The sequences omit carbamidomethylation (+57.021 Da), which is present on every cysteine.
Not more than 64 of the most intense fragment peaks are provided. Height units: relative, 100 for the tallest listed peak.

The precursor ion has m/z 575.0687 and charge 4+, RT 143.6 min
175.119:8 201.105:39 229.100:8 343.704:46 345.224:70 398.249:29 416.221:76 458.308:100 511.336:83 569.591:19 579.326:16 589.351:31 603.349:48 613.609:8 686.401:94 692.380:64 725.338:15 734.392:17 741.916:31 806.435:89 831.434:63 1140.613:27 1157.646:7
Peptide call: GRAIIPANINHPEVEPMIIGR - 0.99
PTMs: none; Formula: C101H169N31O28S; Calculated monoisotopic mass: 2296.2474 Da; Error: -0.7 ppm; Intensity explained: 75%; Cleavages seen: 10 of 20; Source protein: Phosphomethylpyrimidine synthase (thiC, Q88DA5); Protein positions: 203-223; Organism: Pseudomonas putida; Observed mass: 2296.246 Da; Residues the ladder does not order: G1-I4, P6-H11, P12-E13, I19-G20
Peaks accounted for: 175.119 is y1 | 345.224 is y3 | 458.308 is y4 | 589.351 is y5 | 686.401 is y6 | 343.704 is y6^2 | 1140.613 is y10 | 398.249 is b4 | 511.336 is b5 | 1157.646 is b11 | 579.326 is b11^2 | 692.380 is b13^2 | 741.916 is b14^2 | 806.435 is b15^2 | 201.105 is internal PM-CO | 229.100 is internal PM

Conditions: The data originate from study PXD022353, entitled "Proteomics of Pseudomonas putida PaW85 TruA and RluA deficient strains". The sample derives from Pseudomonas putida KT2440. Experimental condition: strain: PaW85 (KT2440 isogenic); material: whole cells; genotype: wild type; medium: M9 glucose + casamino acids; time: mid-log phase. Cleaved with trypsin. Instrument | LTQ Orbitrap XL.